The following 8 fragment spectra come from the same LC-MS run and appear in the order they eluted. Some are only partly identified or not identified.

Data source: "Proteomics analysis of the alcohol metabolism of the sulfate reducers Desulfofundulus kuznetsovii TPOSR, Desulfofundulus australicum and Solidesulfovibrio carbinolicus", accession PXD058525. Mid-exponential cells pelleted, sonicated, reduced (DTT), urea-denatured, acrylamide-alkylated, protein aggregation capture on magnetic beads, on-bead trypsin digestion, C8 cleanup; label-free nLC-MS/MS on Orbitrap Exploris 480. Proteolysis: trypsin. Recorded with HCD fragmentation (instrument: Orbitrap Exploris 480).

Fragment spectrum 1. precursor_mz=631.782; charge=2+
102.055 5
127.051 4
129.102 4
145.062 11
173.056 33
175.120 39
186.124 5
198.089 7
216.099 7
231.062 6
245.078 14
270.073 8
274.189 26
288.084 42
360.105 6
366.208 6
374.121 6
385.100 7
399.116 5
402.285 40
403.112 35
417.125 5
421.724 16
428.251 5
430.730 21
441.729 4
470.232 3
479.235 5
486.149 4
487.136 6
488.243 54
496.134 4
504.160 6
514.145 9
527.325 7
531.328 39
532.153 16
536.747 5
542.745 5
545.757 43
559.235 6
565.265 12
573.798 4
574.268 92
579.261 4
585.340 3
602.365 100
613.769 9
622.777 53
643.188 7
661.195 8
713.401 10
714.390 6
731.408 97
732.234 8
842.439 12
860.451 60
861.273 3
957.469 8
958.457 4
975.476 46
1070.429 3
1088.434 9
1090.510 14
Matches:
1) DGDDEEAEKVR: 99%
Chemical formula: C49H79N15O24 | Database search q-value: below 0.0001 | Order taken from the database: none
Peak identities:
102.055 5 imm(E)
127.051 4 ?
129.102 4 ?
145.062 11 a2+
173.056 33 b2+
175.120 39 y1+
186.124 5 ?
198.089 7 ?
216.099 7 ?
231.062 6 internal DD
245.078 14 internal DE
270.073 8 b3-H2O+
274.189 26 y2+
288.084 42 b3+
360.105 6 internal DDE
366.208 6 y6++
374.121 6 internal DEE
385.100 7 b4-H2O+
399.116 5 ?
402.285 40 y3+
403.112 35 b4+
417.125 5 internal GDDE
421.724 16 y7-H2O++
428.251 5 internal AEKV
430.730 21 y7++
441.729 4 ?
470.232 3 ?
479.235 5 y8-H2O++
486.149 4 ?
487.136 6 ?
488.243 54 y8++
496.134 4 ?
504.160 6 a5+
514.145 9 b5-H2O+
527.325 7 ?
531.328 39 y4+
532.153 16 b5+
536.747 5 y9-H2O++
542.745 5 ?
545.757 43 y9++
559.235 6 ?
565.265 12 y10-H2O++
573.798 4 ?
574.268 92 y10++
579.261 4 ?
585.340 3 y5-NH3+
602.365 100 y5+
613.769 9 ?
622.777 53 parent-H2O++
643.188 7 b6-H2O+
661.195 8 b6+
713.401 10 y6-H2O+
714.390 6 ?
731.408 97 y6+
732.234 8 b7+
842.439 12 y7-H2O+
860.451 60 y7+
861.273 3 b8+
957.469 8 y8-H2O+
958.457 4 y8-NH3+
975.476 46 y8+
1070.429 3 b10-H2O+
1088.434 9 b10+
1090.510 14 y9+

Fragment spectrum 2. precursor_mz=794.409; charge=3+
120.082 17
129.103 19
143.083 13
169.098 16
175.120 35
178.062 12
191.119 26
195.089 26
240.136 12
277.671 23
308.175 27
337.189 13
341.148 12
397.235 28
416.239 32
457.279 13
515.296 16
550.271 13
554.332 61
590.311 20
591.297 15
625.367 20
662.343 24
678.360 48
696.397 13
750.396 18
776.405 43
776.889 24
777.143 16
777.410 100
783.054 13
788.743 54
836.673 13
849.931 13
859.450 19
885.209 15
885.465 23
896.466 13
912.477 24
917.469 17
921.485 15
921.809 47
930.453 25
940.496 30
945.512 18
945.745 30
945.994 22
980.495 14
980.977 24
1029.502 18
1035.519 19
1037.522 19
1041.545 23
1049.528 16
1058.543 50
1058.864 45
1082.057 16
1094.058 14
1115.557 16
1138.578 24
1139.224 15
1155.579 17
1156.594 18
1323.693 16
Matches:
1) AFGASRPAGDKPANTYVYVGPSR: 99%
Chemical formula: C106H161N31O32 | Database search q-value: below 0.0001 | Order taken from the database: A1-F2, G3-R6, P7-D10, P12-N14, Y16-V17, V19-S22
Peak identities:
120.082 17 imm(F)
129.103 19 ?
143.083 13 ?
169.098 16 ?
175.120 35 y1+
178.062 12 ?
191.119 26 a2+
195.089 26 ?
240.136 12 ?
277.671 23 ?
308.175 27 ?
337.189 13 ?
341.148 12 internal PAGD
397.235 28 ?
416.239 32 ?
457.279 13 ?
515.296 16 y5+
550.271 13 ?
554.332 61 ?
590.311 20 b6+
591.297 15 ?
625.367 20 ?
662.343 24 y12++
678.360 48 y6+
696.397 13 ?
750.396 18 ?
776.405 43 ?
776.889 24 ?
777.143 16 ?
777.410 100 ?
783.054 13 ?
788.743 54 parent-NH3+++
836.673 13 ?
849.931 13 ?
859.450 19 ?
885.209 15 ?
885.465 23 ?
896.466 13 y17++
912.477 24 ?
917.469 17 ?
921.485 15 ?
921.809 47 ?
930.453 25 b10+
940.496 30 y8+
945.512 18 ?
945.745 30 ?
945.994 22 ?
980.495 14 ?
980.977 24 ?
1029.502 18 ?
1035.519 19 ?
1037.522 19 ?
1041.545 23 y9+
1049.528 16 ?
1058.543 50 b11+
1058.864 45 ?
1082.057 16 y21++
1094.058 14 ?
1115.557 16 ?
1138.578 24 b12-NH3+
1139.224 15 ?
1155.579 17 ?
1156.594 18 ?
1323.693 16 y12+

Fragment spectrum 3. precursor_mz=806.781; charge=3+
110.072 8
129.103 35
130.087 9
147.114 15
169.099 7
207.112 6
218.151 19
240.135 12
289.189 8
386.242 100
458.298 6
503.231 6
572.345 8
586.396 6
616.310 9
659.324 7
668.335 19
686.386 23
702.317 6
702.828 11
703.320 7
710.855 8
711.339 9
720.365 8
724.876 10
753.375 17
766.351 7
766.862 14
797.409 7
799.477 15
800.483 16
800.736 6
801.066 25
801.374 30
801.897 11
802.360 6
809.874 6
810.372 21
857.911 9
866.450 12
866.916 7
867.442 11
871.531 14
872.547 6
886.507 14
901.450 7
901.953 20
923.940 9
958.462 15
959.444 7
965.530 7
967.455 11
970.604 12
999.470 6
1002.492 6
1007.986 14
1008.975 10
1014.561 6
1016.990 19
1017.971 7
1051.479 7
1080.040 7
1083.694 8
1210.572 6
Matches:
1) AYSEIRDSEGKVIVAVDKPITK: 90%
Chemical formula: C107H180N28O35 | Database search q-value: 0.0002 | Order taken from the database: A1-R6, D7-E9, G10-V12, V16-D17, P19-T21
Peak identities:
110.072 8 ?
129.103 35 y1-H2O+
130.087 9 y1-NH3+
147.114 15 y1+
169.099 7 ?
207.112 6 a2+
218.151 19 ?
240.135 12 ?
289.189 8 ?
386.242 100 ?
458.298 6 y4+
503.231 6 ?
572.345 8 ?
586.396 6 y5+
616.310 9 ?
659.324 7 b12-H2O++
668.335 19 b12++
686.386 23 ?
702.317 6 ?
702.828 11 ?
703.320 7 ?
710.855 8 ?
711.339 9 ?
720.365 8 b6+
724.876 10 b13++
753.375 17 ?
766.351 7 ?
766.862 14 ?
797.409 7 ?
799.477 15 ?
800.483 16 y7+
800.736 6 ?
801.066 25 ?
801.374 30 ?
801.897 11 ?
802.360 6 ?
809.874 6 ?
810.372 21 ?
857.911 9 ?
866.450 12 ?
866.916 7 ?
867.442 11 ?
871.531 14 y8+
872.547 6 ?
886.507 14 ?
901.450 7 ?
901.953 20 ?
923.940 9 ?
958.462 15 ?
959.444 7 ?
965.530 7 ?
967.455 11 ?
970.604 12 y9+
999.470 6 ?
1002.492 6 ?
1007.986 14 ?
1008.975 10 ?
1014.561 6 ?
1016.990 19 ?
1017.971 7 ?
1051.479 7 b9+
1080.040 7 ?
1083.694 8 y10+
1210.572 6 ?

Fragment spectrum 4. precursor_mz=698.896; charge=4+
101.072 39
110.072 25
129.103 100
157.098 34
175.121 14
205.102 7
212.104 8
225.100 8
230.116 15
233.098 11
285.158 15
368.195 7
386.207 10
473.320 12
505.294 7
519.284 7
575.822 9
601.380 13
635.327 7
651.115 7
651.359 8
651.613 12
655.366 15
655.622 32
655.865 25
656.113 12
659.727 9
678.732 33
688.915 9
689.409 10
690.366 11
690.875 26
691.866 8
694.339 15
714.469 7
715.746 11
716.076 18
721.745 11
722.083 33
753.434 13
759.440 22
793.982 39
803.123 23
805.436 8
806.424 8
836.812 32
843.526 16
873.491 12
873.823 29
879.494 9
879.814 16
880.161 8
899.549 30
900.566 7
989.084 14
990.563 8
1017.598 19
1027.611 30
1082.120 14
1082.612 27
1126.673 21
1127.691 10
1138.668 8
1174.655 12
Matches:
1) GVQTMIEGPGHVPLHLVQGQIQGIKR: 99%
Chemical formula: C123H206N38O34S | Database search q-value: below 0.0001 | Order taken from the database: G1-V2, P9-H11, P13-L14, H15-L16, G19-Q20, G23-K25
Peak identities:
101.072 39 imm(Q)
110.072 25 imm(H)
129.103 100 a2+
157.098 34 b2+
175.121 14 y1+
205.102 7 internal TM-CO
212.104 8 internal GPG
225.100 8 ?
230.116 15 internal QT
233.098 11 internal TM
285.158 15 b3+
368.195 7 b4-H2O+
386.207 10 b4+
473.320 12 y4+
505.294 7 ?
519.284 7 ?
575.822 9 ?
601.380 13 y5+
635.327 7 ?
651.115 7 ?
651.359 8 ?
651.613 12 ?
655.366 15 ?
655.622 32 ?
655.865 25 ?
656.113 12 ?
659.727 9 y18+++
678.732 33 y19+++
688.915 9 y12++
689.409 10 ?
690.366 11 ?
690.875 26 ?
691.866 8 ?
694.339 15 ?
714.469 7 y6+
715.746 11 ?
716.076 18 ?
721.745 11 y20+++
722.083 33 ?
753.434 13 ?
759.440 22 y21+++
793.982 39 y14++
803.123 23 y22+++
805.436 8 ?
806.424 8 ?
836.812 32 y23+++
843.526 16 y15++
873.491 12 b25+++
873.823 29 b25+++ isotope
879.494 9 y24+++
879.814 16 ?
880.161 8 ?
899.549 30 y8+
900.566 7 ?
989.084 14 y18++
990.563 8 ?
1017.598 19 y19++
1027.611 30 y9+
1082.120 14 y20++
1082.612 27 y20++ isotope
1126.673 21 y10+
1127.691 10 ?
1138.668 8 y21++
1174.655 12 ?

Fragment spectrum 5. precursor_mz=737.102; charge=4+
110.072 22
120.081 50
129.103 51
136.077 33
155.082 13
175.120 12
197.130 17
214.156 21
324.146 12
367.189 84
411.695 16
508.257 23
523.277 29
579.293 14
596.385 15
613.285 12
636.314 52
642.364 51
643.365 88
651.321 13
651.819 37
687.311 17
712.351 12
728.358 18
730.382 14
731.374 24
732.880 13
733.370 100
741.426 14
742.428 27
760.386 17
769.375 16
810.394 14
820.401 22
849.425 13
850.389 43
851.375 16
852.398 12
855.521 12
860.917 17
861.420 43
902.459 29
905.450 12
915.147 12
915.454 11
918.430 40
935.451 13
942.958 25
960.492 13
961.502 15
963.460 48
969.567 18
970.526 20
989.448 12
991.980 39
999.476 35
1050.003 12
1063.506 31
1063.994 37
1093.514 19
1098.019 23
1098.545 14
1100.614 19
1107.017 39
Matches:
1) SDDNRVYIFDTTLRDGEQSPGATMTR: 90%
Chemical formula: C122H193N37O46S | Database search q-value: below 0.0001 | Order taken from the database: S1-V6, T12-E17, T23-T25
Peak identities:
110.072 22 ?
120.081 50 imm(F)
129.103 51 ?
136.077 33 imm(Y)
155.082 13 internal PG
175.120 12 y1+
197.130 17 ?
214.156 21 ?
324.146 12 ?
367.189 84 y7++
411.695 16 ?
508.257 23 y4+
523.277 29 ?
579.293 14 y5+
596.385 15 ?
613.285 12 b10++
636.314 52 y6+
642.364 51 ?
643.365 88 ?
651.321 13 ?
651.819 37 ?
687.311 17 b6+
712.351 12 ?
728.358 18 ?
730.382 14 ?
731.374 24 ?
732.880 13 ?
733.370 100 y7+
741.426 14 ?
742.428 27 ?
760.386 17 ?
769.375 16 ?
810.394 14 y15++
820.401 22 y8+
849.425 13 ?
850.389 43 b7+
851.375 16 ?
852.398 12 y16-NH3++
855.521 12 ?
860.917 17 y16++
861.420 43 ?
902.459 29 ?
905.450 12 ?
915.147 12 ?
915.454 11 ?
918.430 40 y17++
935.451 13 ?
942.958 25 ?
960.492 13 ?
961.502 15 ?
963.460 48 b8+
969.567 18 ?
970.526 20 ?
989.448 12 ?
991.980 39 y18++
999.476 35 b17++
1050.003 12 ?
1063.506 31 b18++
1063.994 37 ?
1093.514 19 b9-NH3+
1098.019 23 b19-H2O++
1098.545 14 ?
1100.614 19 ?
1107.017 39 b19++

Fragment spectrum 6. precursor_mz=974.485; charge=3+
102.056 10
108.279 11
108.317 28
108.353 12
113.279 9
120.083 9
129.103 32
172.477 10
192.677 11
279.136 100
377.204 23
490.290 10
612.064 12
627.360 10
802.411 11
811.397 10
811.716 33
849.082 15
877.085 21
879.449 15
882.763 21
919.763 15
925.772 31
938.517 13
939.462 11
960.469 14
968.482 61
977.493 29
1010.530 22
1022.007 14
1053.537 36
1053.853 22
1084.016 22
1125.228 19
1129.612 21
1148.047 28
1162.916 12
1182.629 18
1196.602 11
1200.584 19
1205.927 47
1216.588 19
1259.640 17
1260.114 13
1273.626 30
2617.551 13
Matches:
1) MRSYLIDEVSAENMERIEQHLTEK: 60%
Peak identities:
102.056 10 imm(E)
108.279 11 ?
108.317 28 ?
108.353 12 ?
113.279 9 ?
120.083 9 ?
129.103 32 y1-H2O+
172.477 10 ?
192.677 11 ?
279.136 100 ?
377.204 23 y3+
490.290 10 y4+
612.064 12 ?
627.360 10 y5+
802.411 11 ?
811.397 10 ?
811.716 33 ?
849.082 15 ?
877.085 21 ?
879.449 15 b7+
882.763 21 ?
919.763 15 ?
925.772 31 ?
938.517 13 ?
939.462 11 ?
960.469 14 ?
968.482 61 parent-H2O+++
977.493 29 ?
1010.530 22 ?
1022.007 14 y17++
1053.537 36 ?
1053.853 22 ?
1084.016 22 b18++
1125.228 19 ?
1129.612 21 ?
1148.047 28 b19++
1162.916 12 ?
1182.629 18 ?
1196.602 11 ?
1200.584 19 ?
1205.927 47 ?
1216.588 19 b20++
1259.640 17 ?
1260.114 13 ?
1273.626 30 ?
2617.551 13 ?

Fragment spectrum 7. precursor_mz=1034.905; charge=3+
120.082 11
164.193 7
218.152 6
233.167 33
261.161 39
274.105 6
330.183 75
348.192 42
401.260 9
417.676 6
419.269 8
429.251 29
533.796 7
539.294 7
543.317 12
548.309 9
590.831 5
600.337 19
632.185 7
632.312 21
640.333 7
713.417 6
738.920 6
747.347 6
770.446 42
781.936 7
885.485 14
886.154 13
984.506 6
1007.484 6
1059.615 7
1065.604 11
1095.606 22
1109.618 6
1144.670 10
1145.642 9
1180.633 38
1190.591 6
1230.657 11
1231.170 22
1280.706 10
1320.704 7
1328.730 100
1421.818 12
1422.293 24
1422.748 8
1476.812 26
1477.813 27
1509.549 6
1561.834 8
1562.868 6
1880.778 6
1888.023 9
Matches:
1) IFSVPVGDAVTGRVIDPLGNPIDGLGPVEAK: 90%
Chemical formula: C140H228N36O43 | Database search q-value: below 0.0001 | Order taken from the database: I1-F2, P5-V6, G7-D16, P17-N20, P21-I22, P27-E29, A30-K31
Peak identities:
120.082 11 imm(F)
164.193 7 ?
218.152 6 y2+
233.167 33 a2+
261.161 39 b2+
274.105 6 ?
330.183 75 b3-H2O+
348.192 42 b3+
401.260 9 ?
417.676 6 ?
419.269 8 ?
429.251 29 b4-H2O+
533.796 7 ?
539.294 7 y11-H2O++
543.317 12 y5+
548.309 9 y11++
590.831 5 ?
600.337 19 y6+
632.185 7 ?
632.312 21 ?
640.333 7 ?
713.417 6 y7+
738.920 6 y15++
747.347 6 ?
770.446 42 y8+
781.936 7 ?
885.485 14 y9+
886.154 13 ?
984.506 6 ?
1007.484 6 ?
1059.615 7 ?
1065.604 11 ?
1095.606 22 y11+
1109.618 6 b22++
1144.670 10 ?
1145.642 9 ?
1180.633 38 ?
1190.591 6 ?
1230.657 11 y25++
1231.170 22 ?
1280.706 10 b26++
1320.704 7 b27-NH3++
1328.730 100 y27++
1421.818 12 ?
1422.293 24 ?
1422.748 8 ?
1476.812 26 y15+
1477.813 27 y15+ isotope
1509.549 6 ?
1561.834 8 ?
1562.868 6 ?
1880.778 6 ?
1888.023 9 ?

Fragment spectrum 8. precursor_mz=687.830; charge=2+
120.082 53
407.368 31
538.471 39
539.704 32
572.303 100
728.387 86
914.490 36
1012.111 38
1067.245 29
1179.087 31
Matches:
1) [Gln->pyro-Glu]-QMAFWGVPWNR: 60%
Peak identities:
120.082 53 imm(F)
407.368 31 ?
538.471 39 ?
539.704 32 ?
572.303 100 y4+
728.387 86 y6+
914.490 36 ?
1012.111 38 ?
1067.245 29 ?
1179.087 31 ?